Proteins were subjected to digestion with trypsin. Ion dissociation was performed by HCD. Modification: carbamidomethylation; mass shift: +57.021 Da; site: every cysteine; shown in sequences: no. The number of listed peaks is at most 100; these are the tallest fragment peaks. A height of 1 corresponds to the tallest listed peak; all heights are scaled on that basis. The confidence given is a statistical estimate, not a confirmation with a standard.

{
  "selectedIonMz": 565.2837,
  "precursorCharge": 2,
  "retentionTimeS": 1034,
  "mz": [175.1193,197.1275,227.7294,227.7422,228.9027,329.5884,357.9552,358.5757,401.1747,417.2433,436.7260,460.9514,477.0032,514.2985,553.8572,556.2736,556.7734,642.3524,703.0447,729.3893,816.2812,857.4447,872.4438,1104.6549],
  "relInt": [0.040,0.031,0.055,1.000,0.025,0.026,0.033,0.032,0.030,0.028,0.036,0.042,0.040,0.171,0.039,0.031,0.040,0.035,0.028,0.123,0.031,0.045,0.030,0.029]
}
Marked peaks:
175.1193: y1
401.1747: b4
417.2433: y3
514.2985: y4
556.2736: precursor-H2O²⁺
556.7734: precursor-NH3²⁺
642.3524: y5
729.3893: y6
857.4447: y7
Leading candidate: ASNQSQPLER
Estimated confidence: secure
Mods: none | Molecular formula: C45H76N16O18 | Monoisotopic mass: 1128.5523 Da | Intensity explained: 27% | Cleavages seen: 6 of 9 | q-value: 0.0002 | Observed mass: 1128.553 Da